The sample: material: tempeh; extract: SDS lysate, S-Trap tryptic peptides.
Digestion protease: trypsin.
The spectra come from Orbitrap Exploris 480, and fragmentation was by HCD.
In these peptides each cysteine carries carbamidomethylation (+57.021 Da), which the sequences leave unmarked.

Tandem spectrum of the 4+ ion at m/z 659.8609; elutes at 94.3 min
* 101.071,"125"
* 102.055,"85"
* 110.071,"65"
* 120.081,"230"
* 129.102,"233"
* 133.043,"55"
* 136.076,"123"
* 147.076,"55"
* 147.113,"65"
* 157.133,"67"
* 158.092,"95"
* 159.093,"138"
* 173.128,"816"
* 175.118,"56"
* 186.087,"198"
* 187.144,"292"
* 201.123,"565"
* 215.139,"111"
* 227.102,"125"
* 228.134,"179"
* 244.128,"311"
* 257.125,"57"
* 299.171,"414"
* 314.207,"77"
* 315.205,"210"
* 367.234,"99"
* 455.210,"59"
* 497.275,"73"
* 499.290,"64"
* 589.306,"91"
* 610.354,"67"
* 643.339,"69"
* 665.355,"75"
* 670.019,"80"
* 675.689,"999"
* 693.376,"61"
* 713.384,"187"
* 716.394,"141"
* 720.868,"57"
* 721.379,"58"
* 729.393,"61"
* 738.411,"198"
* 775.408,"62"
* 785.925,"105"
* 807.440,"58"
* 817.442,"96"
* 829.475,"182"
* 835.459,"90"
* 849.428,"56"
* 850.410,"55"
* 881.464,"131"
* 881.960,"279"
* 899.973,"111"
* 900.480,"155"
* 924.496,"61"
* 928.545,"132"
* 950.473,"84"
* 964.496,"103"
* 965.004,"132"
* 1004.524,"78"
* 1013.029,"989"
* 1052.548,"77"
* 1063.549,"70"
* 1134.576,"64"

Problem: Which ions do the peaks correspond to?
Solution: 175.12 (y1), 589.31 (y5), 665.36 (y11^2+), 785.93 (y13^2+), 835.46 (y14^2+), 964.50 (y16^2+), 643.34 (y16^3+), 1013.03 (y17^2+), 675.69 (y17^3+), 713.38 (y18^3+), 201.12 (b2), 314.21 (b3), 499.29 (b5), 158.09 (y1-17), 720.87 (y12-17^2+), 1004.52 (y17-17^2+), 173.13 (a2), 186.09 (internal NA), 227.10 (internal PE), 228.13 (internal LN), 257.13 (internal QQ), 299.17 (internal LNA), 455.21 (internal PEEV), 101.07 (imm. Q), 102.06 (imm. E), 110.07 (imm. H), 120.08 (imm. F), 965.00 (y16^2+ isotope)

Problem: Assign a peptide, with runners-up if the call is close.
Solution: {"SLLNALPEEVIQHTFNLKSQQAR": "confident"}